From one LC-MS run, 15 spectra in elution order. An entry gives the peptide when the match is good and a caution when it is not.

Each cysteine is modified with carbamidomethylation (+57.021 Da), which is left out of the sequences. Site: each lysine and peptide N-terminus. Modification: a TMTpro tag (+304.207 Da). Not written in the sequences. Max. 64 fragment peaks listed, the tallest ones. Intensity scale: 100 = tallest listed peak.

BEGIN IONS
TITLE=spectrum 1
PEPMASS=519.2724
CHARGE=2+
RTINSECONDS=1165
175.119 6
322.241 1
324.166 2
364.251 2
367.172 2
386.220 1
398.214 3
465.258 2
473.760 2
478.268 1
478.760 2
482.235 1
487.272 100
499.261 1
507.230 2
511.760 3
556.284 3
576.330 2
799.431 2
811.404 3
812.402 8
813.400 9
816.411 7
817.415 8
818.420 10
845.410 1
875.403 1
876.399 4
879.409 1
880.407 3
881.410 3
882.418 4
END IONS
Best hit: SM(+15.99)TGS(-18.01)PR
Certainty: 40%
Measured neutral mass: 1036.530 Da
What each peak is:
175.119 → y_1
398.214 → y_4
499.261 → y_5
324.166 → y_3-NH3
482.235 → y_5-NH3
576.330 → b_3-CH4SO
799.431 → b_6-CH4SO
845.410 → b_6-H2O
364.251 → a_1
487.272 → precursor-CH4SO^2

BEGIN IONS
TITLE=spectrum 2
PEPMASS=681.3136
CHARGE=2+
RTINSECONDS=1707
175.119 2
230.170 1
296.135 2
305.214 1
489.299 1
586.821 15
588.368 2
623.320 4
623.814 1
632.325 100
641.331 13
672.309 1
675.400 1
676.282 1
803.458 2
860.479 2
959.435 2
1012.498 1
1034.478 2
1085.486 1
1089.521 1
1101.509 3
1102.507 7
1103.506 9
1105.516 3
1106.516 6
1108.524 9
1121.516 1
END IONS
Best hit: PSVSQGCS(+79.97)R
Certainty: 90%
Matched intensity: 59% | Measured neutral mass: 1360.613 Da
What each peak is:
175.119 → y_1
489.299 → b_2
588.368 → b_3
675.400 → b_4
803.458 → b_5
860.479 → b_6
676.282 → y_6-H3PO4
632.325 → precursor-H3PO4^2
672.309 → precursor-H2O^2
305.214 → cleaved tag

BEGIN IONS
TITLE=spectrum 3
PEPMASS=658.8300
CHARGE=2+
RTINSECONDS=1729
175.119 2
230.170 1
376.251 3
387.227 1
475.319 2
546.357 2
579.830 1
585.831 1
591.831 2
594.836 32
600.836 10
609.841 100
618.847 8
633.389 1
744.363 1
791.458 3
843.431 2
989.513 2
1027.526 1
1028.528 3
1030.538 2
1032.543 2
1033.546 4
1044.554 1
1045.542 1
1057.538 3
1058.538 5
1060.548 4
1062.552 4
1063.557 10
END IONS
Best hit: AVASTGPS(+79.97)SR
Certainty: 45%
Close rivals: AVASTGPSS(+79.97)R (35%)
Measured neutral mass: 1315.645 Da
What each peak is under the best match:
175.119 → y_1
376.251 → b_1
475.319 → b_2
546.357 → b_3
633.389 → b_4
791.458 → b_6
744.363 → y_8-H3PO4
843.431 → y_9-H3PO4
609.841 → precursor-H3PO4^2

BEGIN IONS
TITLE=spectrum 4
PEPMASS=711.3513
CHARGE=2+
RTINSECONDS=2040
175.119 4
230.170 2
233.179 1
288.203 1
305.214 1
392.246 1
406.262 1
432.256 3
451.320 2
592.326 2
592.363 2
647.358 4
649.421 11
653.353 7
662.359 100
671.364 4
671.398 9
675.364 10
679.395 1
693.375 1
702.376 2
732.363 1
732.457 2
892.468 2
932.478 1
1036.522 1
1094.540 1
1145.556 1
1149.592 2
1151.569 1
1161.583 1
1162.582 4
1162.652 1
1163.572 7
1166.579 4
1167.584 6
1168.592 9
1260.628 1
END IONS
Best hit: SSISS(+79.97)GSGSLR
Certainty: 45%
Close rivals: SSISSGS(+79.97)GSLR (30%)
Measured neutral mass: 1420.688 Da
What each peak is under the best match:
175.119 → y_1
288.203 → y_2
432.256 → y_4
392.246 → b_1
592.363 → b_3
679.395 → b_4
732.363 → y_8-H3PO4
932.478 → y_10-H3PO4
892.468 → b_7-H3PO4
1036.522 → b_9-H3PO4
662.359 → precursor-H3PO4^2
305.214 → cleaved tag

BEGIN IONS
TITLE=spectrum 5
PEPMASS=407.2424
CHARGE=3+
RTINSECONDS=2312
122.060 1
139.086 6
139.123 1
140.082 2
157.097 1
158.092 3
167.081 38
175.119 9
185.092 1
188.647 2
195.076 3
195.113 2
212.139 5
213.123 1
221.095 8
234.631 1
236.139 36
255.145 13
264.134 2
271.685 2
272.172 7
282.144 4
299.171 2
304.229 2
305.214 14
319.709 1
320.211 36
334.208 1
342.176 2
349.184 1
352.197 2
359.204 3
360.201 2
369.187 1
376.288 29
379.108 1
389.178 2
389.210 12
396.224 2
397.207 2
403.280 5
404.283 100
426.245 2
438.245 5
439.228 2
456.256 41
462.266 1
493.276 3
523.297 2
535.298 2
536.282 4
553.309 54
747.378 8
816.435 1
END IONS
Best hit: VPS(-18.01)PPPSPR
Certainty: 85%
Matched intensity: 70% | Measured neutral mass: 1218.705 Da
What each peak is:
175.119 → y_1
272.172 → y_2
359.204 → y_3
456.256 → y_4
553.309 → y_5
816.435 → y_8
404.283 → b_1
158.092 → y_1-NH3
255.145 → y_2-NH3
342.176 → y_3-NH3
438.245 → y_4-H2O
439.228 → y_4-NH3
535.298 → y_5-H2O
536.282 → y_5-NH3
376.288 → a_1
139.086 → PS(-18.01)-CO internal
157.097 → PS-CO internal
167.081 → PS(-18.01) internal
185.092 → PS internal
195.113 → PP internal
264.134 → PS(-18.01)P internal
282.144 → PPS internal
305.214 → cleaved tag

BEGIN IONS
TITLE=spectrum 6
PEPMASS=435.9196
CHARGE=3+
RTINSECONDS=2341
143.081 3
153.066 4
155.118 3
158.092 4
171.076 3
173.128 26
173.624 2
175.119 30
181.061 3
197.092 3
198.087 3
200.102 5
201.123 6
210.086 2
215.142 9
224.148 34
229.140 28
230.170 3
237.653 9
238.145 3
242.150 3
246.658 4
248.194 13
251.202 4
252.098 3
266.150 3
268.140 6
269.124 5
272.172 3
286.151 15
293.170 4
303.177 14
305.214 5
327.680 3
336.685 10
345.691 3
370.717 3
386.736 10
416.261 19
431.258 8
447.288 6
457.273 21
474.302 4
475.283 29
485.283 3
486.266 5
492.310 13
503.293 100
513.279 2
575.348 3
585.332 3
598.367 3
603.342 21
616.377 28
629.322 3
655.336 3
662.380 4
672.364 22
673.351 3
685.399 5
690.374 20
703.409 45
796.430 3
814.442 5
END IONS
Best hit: S(-18.01)TQSLSLQR
Certainty: 60%
Close rivals: ST(-18.01)QSLSLQR (30%)
Measured neutral mass: 1304.737 Da
What each peak is under the best match:
175.119 → y_1
303.177 → y_2
416.261 → y_3
503.293 → y_4
616.377 → y_5
703.409 → y_6
475.283 → b_2
603.342 → b_3
690.374 → b_4
158.092 → y_1-NH3
286.151 → y_2-NH3
485.283 → y_4-H2O
486.266 → y_4-NH3
598.367 → y_5-H2O
685.399 → y_6-H2O
814.442 → y_7-NH3
457.273 → b_2-H2O
585.332 → b_3-H2O
672.364 → b_4-H2O
673.351 → b_4-NH3
447.288 → a_2
575.348 → a_3
662.380 → a_4
173.128 → SL-CO internal
201.123 → SL internal
242.150 → LQ internal
305.214 → cleaved tag

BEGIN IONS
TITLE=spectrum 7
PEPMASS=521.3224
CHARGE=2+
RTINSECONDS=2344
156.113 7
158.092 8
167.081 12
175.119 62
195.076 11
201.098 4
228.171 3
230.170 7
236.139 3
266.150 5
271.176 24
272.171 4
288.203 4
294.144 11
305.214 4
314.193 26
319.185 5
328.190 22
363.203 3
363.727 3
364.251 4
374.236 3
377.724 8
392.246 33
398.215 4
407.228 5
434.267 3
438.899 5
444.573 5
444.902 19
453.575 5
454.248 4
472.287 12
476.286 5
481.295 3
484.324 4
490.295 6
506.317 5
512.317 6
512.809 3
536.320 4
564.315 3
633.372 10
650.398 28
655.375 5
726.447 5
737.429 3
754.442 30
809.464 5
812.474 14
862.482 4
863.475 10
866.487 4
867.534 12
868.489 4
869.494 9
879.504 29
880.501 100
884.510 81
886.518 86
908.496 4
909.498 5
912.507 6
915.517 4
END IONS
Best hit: SPS(-18.01)PVLR
Certainty: 90%
Matched intensity: 30% | Measured neutral mass: 1040.630 Da
What each peak is:
175.119 → y_1
288.203 → y_2
484.324 → y_4
650.398 → y_6
392.246 → b_1
655.375 → b_4
754.442 → b_5
158.092 → y_1-NH3
271.176 → y_2-NH3
536.320 → y_5-NH3
633.372 → y_6-NH3
364.251 → a_1
726.447 → a_5
512.317 → precursor-H2O^2
512.809 → precursor-NH3^2
266.150 → S(-18.01)PV internal
363.203 → PS(-18.01)PV internal
476.286 → PS(-18.01)PVL internal
305.214 → cleaved tag

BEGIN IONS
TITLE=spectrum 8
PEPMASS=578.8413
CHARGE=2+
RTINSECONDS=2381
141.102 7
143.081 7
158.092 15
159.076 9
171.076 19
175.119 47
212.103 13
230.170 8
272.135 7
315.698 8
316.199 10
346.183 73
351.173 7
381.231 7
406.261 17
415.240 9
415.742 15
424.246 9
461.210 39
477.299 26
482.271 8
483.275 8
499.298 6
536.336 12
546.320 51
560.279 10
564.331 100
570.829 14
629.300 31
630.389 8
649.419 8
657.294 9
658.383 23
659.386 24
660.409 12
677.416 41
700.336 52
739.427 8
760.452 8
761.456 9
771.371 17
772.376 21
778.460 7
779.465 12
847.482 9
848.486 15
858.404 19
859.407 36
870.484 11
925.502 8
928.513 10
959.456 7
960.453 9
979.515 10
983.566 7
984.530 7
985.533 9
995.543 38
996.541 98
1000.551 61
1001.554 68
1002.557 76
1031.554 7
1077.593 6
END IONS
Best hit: NAS(-18.01)VPNLR
Certainty: 35%
Measured neutral mass: 1155.668 Da
What each peak is:
175.119 → y_1
499.298 → y_4
658.383 → b_4
158.092 → y_1-NH3
482.271 → y_4-NH3
630.389 → a_4

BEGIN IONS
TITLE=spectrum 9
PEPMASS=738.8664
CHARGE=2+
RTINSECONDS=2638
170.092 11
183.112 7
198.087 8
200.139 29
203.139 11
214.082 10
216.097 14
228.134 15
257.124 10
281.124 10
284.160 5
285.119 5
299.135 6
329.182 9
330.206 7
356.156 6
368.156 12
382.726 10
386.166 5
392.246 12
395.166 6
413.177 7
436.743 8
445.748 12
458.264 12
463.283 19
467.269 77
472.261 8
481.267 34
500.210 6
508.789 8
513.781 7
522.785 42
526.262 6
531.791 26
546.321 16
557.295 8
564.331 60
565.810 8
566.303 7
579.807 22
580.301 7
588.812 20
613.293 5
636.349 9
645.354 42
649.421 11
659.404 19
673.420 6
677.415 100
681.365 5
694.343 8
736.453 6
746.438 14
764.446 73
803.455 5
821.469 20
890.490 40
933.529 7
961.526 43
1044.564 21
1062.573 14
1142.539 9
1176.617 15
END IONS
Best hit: SATLSGS(+79.97)ATNLA
Certainty: 99%
Matched intensity: 51% | Measured neutral mass: 1475.718 Da
What each peak is:
203.139 → y_2
392.246 → b_1
463.283 → b_2
564.331 → b_3
677.415 → b_4
764.446 → b_5
821.469 → b_6
546.321 → b_3-H2O
659.404 → b_4-H2O
746.438 → b_5-H2O
803.455 → b_6-H2O
890.490 → b_7-H3PO4
961.526 → b_8-H3PO4
1062.573 → b_9-H3PO4
1142.539 → b_9-H2O
1176.617 → b_10-H3PO4
649.421 → a_4
736.453 → a_5
198.087 → TN-H2O internal
200.139 → NL-CO internal
216.097 → TN internal
228.134 → NL internal
329.182 → TNL internal

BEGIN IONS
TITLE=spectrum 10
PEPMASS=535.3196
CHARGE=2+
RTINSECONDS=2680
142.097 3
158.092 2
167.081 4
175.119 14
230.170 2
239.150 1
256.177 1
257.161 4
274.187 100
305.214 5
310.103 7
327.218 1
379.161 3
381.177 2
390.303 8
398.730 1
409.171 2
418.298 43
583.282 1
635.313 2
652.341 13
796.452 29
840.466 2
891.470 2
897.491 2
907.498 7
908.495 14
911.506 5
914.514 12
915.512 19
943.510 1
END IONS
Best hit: LPS(-18.01)PDVR
Certainty: 80%
Measured neutral mass: 1068.625 Da
What each peak is:
175.119 → y_1
274.187 → y_2
652.341 → y_6
418.298 → b_1
796.452 → b_5
158.092 → y_1-NH3
256.177 → y_2-H2O
257.161 → y_2-NH3
635.313 → y_6-NH3
390.303 → a_1
167.081 → PS(-18.01) internal
379.161 → PS(-18.01)PD internal
381.177 → S(-18.01)PDV internal
305.214 → cleaved tag

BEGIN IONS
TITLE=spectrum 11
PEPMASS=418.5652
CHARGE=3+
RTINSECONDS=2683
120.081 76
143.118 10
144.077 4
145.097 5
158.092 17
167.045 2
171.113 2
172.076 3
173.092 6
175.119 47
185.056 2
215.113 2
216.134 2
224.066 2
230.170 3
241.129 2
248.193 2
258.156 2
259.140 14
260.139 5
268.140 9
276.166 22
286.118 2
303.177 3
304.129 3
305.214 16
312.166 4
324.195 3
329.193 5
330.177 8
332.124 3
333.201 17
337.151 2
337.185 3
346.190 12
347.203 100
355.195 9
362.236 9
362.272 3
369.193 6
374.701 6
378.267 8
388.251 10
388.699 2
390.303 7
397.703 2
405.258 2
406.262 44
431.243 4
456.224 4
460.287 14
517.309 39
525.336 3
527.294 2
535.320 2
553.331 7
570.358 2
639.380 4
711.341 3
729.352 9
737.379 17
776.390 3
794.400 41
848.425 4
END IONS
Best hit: TFS(-18.01)DGLATR
Certainty: 85%
Matched intensity: 76% | Measured neutral mass: 1252.674 Da
What each peak is:
175.119 → y_1
276.166 → y_2
347.203 → y_3
460.287 → y_4
517.309 → y_5
848.425 → y_8
406.262 → b_1
553.331 → b_2
737.379 → b_4
794.400 → b_5
158.092 → y_1-NH3
258.156 → y_2-H2O
259.140 → y_2-NH3
329.193 → y_3-H2O
330.177 → y_3-NH3
535.320 → b_2-H2O
776.390 → b_5-H2O
378.267 → a_1
525.336 → a_2
143.118 → GL-CO internal
145.097 → AT-CO internal
167.045 → S(-18.01)D-H2O internal
171.113 → GL internal
173.092 → AT internal
185.056 → S(-18.01)D internal
332.124 → FS(-18.01)D internal
120.081 → imm. F
305.214 → cleaved tag

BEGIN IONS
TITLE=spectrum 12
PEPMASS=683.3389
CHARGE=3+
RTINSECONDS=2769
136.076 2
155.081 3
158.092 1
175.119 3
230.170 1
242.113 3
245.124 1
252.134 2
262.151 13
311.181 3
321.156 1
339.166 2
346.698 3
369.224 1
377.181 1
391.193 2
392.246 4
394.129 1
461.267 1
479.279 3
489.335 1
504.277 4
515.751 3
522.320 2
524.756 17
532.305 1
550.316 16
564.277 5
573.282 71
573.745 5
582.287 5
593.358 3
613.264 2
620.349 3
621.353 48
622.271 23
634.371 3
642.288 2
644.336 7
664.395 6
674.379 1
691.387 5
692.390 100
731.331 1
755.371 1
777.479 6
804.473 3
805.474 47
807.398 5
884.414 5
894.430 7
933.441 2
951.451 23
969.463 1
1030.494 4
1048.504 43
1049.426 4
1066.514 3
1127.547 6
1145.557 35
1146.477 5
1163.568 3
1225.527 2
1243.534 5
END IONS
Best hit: SSAAALPPGSYAS(+79.97)LESR
Certainty: 98%
Matched intensity: 89% | Measured neutral mass: 2046.995 Da
What each peak is:
175.119 → y_1
262.151 → y_2
391.193 → y_3
504.277 → y_4
1049.426 → y_9
1146.477 → y_10
573.745 → y_10^2
1243.534 → y_11
622.271 → y_11^2
392.246 → b_1
479.279 → b_2
550.316 → b_3
621.353 → b_4
692.390 → b_5
805.474 → b_6
158.092 → y_1-NH3
245.124 → y_2-NH3
644.336 → y_6-H3PO4
807.398 → y_7-H3PO4
894.430 → y_8-H3PO4
951.451 → y_9-H3PO4
1048.504 → y_10-H3PO4
524.756 → y_10-H3PO4^2
1145.557 → y_11-H3PO4
1225.527 → y_11-H2O
573.282 → y_11-H3PO4^2
613.264 → y_11-H2O^2
461.267 → b_2-H2O
532.305 → b_3-H2O
674.379 → b_5-H2O
522.320 → a_3
593.358 → a_4
664.395 → a_5
777.479 → a_6
155.081 → PG internal
242.113 → PGS internal
252.134 → PPG internal
339.166 → PPGS internal
136.076 → imm. Y

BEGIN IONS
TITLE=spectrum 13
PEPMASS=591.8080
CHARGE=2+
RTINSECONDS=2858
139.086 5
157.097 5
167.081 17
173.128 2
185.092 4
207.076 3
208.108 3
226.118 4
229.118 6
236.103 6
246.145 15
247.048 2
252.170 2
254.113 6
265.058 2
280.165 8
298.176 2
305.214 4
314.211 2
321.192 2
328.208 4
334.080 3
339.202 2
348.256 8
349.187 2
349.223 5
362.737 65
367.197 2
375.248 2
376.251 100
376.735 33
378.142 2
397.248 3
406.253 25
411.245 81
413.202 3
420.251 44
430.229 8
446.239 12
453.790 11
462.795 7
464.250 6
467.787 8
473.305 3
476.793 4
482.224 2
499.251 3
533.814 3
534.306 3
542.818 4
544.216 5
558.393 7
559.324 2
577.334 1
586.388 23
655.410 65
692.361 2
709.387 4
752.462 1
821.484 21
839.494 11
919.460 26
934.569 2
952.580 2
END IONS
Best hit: APLS(+79.97)PSLN
Certainty: 99%
Matched intensity: 42% | Measured neutral mass: 1181.601 Da
What each peak is:
246.145 → y_2
430.229 → y_4
376.251 → b_1
473.305 → b_2
586.388 → b_3
229.118 → y_2-NH3
413.202 → y_4-NH3
499.251 → y_5-H3PO4
709.387 → y_7-H3PO4
655.410 → b_4-H3PO4
752.462 → b_5-H3PO4
839.494 → b_6-H3PO4
919.460 → b_6-H2O
952.580 → b_7-H3PO4
348.256 → a_1
558.393 → a_3
542.818 → precursor-H3PO4^2
280.165 → PSL-H2O internal
298.176 → PSL internal
378.142 → PLS(+79.97) internal
305.214 → cleaved tag

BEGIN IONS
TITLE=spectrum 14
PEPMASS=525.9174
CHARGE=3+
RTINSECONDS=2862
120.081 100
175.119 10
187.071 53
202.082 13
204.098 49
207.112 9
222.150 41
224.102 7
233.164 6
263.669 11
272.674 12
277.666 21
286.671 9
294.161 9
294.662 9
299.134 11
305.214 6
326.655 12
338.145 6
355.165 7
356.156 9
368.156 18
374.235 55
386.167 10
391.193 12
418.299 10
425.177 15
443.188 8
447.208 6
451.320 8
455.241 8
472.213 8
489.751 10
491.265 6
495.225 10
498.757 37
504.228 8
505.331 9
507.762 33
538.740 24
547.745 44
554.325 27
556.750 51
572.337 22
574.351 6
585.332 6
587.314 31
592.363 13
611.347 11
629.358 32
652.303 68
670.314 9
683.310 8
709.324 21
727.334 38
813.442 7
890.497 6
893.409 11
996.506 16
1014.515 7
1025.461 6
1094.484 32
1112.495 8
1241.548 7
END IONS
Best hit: S(+79.97)PTGPSNSFLAN
Certainty: 99%
Matched intensity: 44% | Measured neutral mass: 1574.730 Da
What each peak is:
204.098 → y_2
472.213 → b_1
670.314 → b_3
727.334 → b_4
1025.461 → b_7
1112.495 → b_8
187.071 → y_2-NH3
572.337 → b_3-H3PO4
652.303 → b_3-H2O
629.358 → b_4-H3PO4
709.324 → b_4-H2O
813.442 → b_6-H3PO4
893.409 → b_6-H2O
1014.515 → b_8-H3PO4
1094.484 → b_8-H2O
1241.548 → b_9-H2O
202.082 → SN internal
299.134 → PSN internal
356.156 → GPSN internal
386.167 → PSNS internal
120.081 → imm. F
305.214 → cleaved tag

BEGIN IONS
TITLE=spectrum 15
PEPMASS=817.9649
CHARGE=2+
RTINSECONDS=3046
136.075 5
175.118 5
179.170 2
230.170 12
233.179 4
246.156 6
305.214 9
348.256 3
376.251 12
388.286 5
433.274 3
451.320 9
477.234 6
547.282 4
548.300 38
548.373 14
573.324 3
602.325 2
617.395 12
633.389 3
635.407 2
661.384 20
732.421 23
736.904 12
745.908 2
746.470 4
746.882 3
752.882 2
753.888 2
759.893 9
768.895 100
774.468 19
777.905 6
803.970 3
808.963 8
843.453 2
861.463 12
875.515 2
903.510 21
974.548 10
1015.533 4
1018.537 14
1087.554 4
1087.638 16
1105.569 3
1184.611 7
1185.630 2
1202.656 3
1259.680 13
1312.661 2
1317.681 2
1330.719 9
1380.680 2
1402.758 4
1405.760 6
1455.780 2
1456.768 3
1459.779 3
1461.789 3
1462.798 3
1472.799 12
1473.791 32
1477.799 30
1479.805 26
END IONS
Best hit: AGDLLEDS(-18.01)PK
Certainty: 90%
Matched intensity: 45% | Measured neutral mass: 1633.915 Da
What each peak is:
451.320 → y_1
548.373 → y_2
617.395 → y_3
732.421 → y_4
861.463 → y_5
974.548 → y_6
1087.638 → y_7
1202.656 → y_8
1259.680 → y_9
376.251 → b_1
433.274 → b_2
548.300 → b_3
661.384 → b_4
774.468 → b_5
903.510 → b_6
1018.537 → b_7
1087.554 → b_8
1184.611 → b_9
843.453 → y_5-H2O
1185.630 → y_8-NH3
348.256 → a_1
633.389 → a_4
746.470 → a_5
875.515 → a_6
808.963 → precursor-H2O^2
305.214 → cleaved tag

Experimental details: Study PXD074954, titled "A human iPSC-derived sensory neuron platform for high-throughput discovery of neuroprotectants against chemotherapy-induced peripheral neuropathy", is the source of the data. The sample was taken from Homo sapiens. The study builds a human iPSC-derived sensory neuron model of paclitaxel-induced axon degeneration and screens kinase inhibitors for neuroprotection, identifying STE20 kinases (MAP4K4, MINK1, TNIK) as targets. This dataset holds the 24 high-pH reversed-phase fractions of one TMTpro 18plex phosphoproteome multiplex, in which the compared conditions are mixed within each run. The protein sample was treated with trypsin for digestion. Instrument = Orbitrap Ascend; fragmentation = HCD.